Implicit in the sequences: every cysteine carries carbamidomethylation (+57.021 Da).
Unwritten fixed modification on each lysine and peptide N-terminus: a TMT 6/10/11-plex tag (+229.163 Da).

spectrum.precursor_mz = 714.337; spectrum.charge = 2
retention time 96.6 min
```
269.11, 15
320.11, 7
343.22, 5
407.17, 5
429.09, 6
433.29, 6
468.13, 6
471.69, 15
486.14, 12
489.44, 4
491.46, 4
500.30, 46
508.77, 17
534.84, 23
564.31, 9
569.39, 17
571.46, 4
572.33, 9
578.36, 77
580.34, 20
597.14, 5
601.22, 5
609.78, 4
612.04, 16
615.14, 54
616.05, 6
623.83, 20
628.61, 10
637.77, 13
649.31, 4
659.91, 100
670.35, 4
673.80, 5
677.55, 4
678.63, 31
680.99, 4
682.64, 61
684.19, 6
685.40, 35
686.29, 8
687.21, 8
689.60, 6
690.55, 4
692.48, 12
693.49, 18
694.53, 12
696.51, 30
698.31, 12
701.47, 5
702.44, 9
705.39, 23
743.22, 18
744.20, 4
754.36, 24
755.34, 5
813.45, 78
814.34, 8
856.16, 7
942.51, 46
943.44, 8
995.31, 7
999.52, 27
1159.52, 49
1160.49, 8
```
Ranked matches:
1. VDQLQEGCSY | firm
Mods: only the fixed ones
Calculated mass: 1426.6601 Da
Cleavages seen: 6 of 9
Protein's organism: Mus musculus
Order not fixed by the main ion series: V1-Q3, S9-Y10
Peak annotations:
```
269.11, 15 <y2>
320.11, 7 <n/a>
343.22, 5 <n/a>
407.17, 5 <n/a>
429.09, 6 <y3>
433.29, 6 <n/a>
468.13, 6 <y4-H2O>
471.69, 15 <n/a>
486.14, 12 <y4>
489.44, 4 <n/a>
491.46, 4 <n/a>
500.30, 46 <n/a>
508.77, 17 <n/a>
534.84, 23 <n/a>
564.31, 9 <n/a>
569.39, 17 <n/a>
571.46, 4 <n/a>
572.33, 9 <b3>
578.36, 77 <n/a>
580.34, 20 <n/a>
597.14, 5 <y5-H2O>
601.22, 5 <n/a>
609.78, 4 <n/a>
612.04, 16 <n/a>
615.14, 54 <y5>
616.05, 6 <y5 13C>
623.83, 20 <n/a>
628.61, 10 <n/a>
637.77, 13 <n/a>
649.31, 4 <n/a>
659.91, 100 <n/a>
670.35, 4 <n/a>
673.80, 5 <n/a>
677.55, 4 <n/a>
678.63, 31 <n/a>
680.99, 4 <n/a>
682.64, 61 <n/a>
684.19, 6 <n/a>
685.40, 35 <b4>
686.29, 8 <b4 13C>
687.21, 8 <n/a>
689.60, 6 <n/a>
690.55, 4 <n/a>
692.48, 12 <n/a>
693.49, 18 <n/a>
694.53, 12 <n/a>
696.51, 30 <n/a>
698.31, 12 <n/a>
701.47, 5 <n/a>
702.44, 9 <n/a>
705.39, 23 <parent-H2O²⁺>
743.22, 18 <y6>
744.20, 4 <y6 13C>
754.36, 24 <n/a>
755.34, 5 <n/a>
813.45, 78 <b5>
814.34, 8 <b5 13C>
856.16, 7 <n/a>
942.51, 46 <b6>
943.44, 8 <b6 13C>
995.31, 7 <n/a>
999.52, 27 <b7>
1159.52, 49 <b8>
1160.49, 8 <b8 13C>
```

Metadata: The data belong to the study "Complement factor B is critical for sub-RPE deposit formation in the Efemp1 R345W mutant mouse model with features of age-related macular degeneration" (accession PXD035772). This one is from Mus musculus. Enzymatic digestion was performed using trypsin. Recorded with CID fragmentation (instrument: Orbitrap Fusion Lumos). Fragment tolerance: 0.5 m/z.